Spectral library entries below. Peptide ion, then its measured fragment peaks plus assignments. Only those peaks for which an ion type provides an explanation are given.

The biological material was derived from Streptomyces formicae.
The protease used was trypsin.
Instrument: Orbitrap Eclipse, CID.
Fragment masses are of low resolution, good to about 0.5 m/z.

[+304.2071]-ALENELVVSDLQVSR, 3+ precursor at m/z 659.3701
262.1	159 y2
361.2	209 y3
362.1	49 y3 M+1
431.3	231 b5 2+
487.8	564 b6 2+
489.3	295 y4 or b2
501.8	50 y9 2+
537.3	1000 b7 2+
558.4	57 y10 2+
587.3	666 b8 2+
602.4	188 y5
603.4	94 y5 M+1
630.4	295 b9 2+
688.1	93 b10 2+
717.4	296 y6
718.4	159 y6 M+1
744.4	136 y13 2+ or b11 2+
804.5	472 y7
858.5	542 b13 2+
861.4	243 b5
862.5	122 b5 M+1
901.9	284 b14 2+
903.5	580 y8
904.5	404 y8 M+1
974.5	181 b6
975.6	95 b6 M+1
1002.6	159 y9
1003.6	107 y9 M+1
1073.6	125 b7
Confidence: 0.99

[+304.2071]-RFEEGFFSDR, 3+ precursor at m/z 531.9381
175.1	192 y1
369.2	128 b3 2+
433.7	144 b4 2+
524.3	83 y4
525.9	120 precursor-H2O 3+
567.4	62 y9 2+
591.4	49 b2-NH3
609.5	149 b7 2+
652.9	68 b8 2+
671.3	45 y5
710.3	1000 b9 2+
719.3	288 b3-H2O
728.4	134 y6
857.5	50 y7
Confidence: 0.99

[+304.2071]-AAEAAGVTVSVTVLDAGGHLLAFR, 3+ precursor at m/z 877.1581
393.2	140 y3
488.2	292 y4-H2O or b8 2+
506.4	206 y4
528.8	1000 y10 2+
576.4	151 b3
619.4	140 y5
647.4	224 b4
672.4	251 b12-H2O 2+
681.4	172 b12 2+
718.4	367 b5
721.9	396 b13-H2O 2+
756.5	901 y6
757.5	155 y6 M+1
775.4	792 b6
776.5	239 b6 M+1
813.5	303 y7
814.5	130 y7 M+1
870.5	408 y8
871.5	237 y8 M+1
941.5	428 y9
942.5	320 y9 M+1
957.5	134 b8-H2O
975.5	174 b8
1056.6	812 y10
1063.1	286 b20 2+
1119.6	513 b21 2+
1155.1	250 b22 2+
1169.7	913 y11
1170.7	815 y11 M+1
1228.6	279 b23 2+
1242.8	148 b11-H2O
1268.7	234 y12
1369.7	430 y13
Confidence: 0.99

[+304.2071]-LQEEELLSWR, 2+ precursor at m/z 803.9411
390.3	170 a1
418.3	469 b1
448.1	179 y3
546.4	351 b2
674.4	583 y5
675.4	750 b3
676.2	168 b3 M+1
776.4	149 a4
785.4	190 y6-H2O
786.4	505 b4-H2O or y6-NH3
794.9	453 precursor-H2O 2+
932.5	460 y7
933.5	1000 b5
1043.5	202 y8-H2O
1046.6	625 b6
1061.5	305 y8
1159.6	950 b7
1171.5	151 y9-H2O
1189.6	907 y9
1190.5	142 y9 M+1
1228.7	234 b8-H2O
1246.7	162 b8
Confidence: 0.99

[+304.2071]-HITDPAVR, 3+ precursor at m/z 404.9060
221.6	123 y4 2+ or b1 2+
278.1	122 b2 2+
328.7	202 b3 2+
377.3	198 b4-H2O 2+ or y7-H2O 2+
386.2	667 y7 2+ or b4 2+
399.1	408 precursor-H2O 3+
442.2	1000 y4 or b1
527.3	37 a2
557.3	176 y5
558.1	56 y5 M+1
658.4	223 y6
659.3	49 y6 M+1
Confidence: 0.98

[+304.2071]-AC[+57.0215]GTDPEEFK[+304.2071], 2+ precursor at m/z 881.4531
348.3	14 a1
376.2	57 b1
451.3	71 y1
536.3	32 b2
593.3	13 b3
598.5	104 y2
694.3	29 b4
727.4	61 y3
791.4	29 b5-H2O
809.4	895 b5
810.4	68 b5 M+1
872.4	67 precursor-H2O 2+
935.4	24 y5-H2O
953.5	1000 y5
954.5	134 y5 M+1
1035.4	45 b7
1068.5	43 y6
1164.5	78 b8
1226.6	57 y8
1311.5	37 b9
1386.6	110 y9
1387.7	16 y9 M+1
Confidence: 0.99